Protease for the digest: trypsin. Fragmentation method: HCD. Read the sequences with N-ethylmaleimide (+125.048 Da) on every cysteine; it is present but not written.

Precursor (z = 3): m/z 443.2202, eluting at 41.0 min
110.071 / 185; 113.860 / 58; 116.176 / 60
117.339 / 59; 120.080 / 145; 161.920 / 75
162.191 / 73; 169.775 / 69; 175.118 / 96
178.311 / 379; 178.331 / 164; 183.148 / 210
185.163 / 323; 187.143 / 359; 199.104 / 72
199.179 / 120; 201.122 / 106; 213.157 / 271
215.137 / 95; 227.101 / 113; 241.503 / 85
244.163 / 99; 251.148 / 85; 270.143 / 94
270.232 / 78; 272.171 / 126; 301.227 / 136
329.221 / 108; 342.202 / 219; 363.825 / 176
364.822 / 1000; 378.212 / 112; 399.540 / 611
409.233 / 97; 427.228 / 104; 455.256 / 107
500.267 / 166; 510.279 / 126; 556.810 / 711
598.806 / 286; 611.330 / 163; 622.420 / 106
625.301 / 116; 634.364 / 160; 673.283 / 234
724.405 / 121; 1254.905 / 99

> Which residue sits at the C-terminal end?
Arginine, written R.

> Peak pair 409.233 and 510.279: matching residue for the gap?
Spacing 101.046 -> threonine (T), residue mass 101.048.

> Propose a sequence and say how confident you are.
1) MPEVM[Oxidation]LTTHPR | very strong

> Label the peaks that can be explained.
  110.071 H immonium
  175.118 y1
  272.171 y2
  399.540 y10+++
  409.233 y3
  427.228 y7-H2O++
  510.279 y4
  598.806 y10++
  611.330 y5
  724.405 y6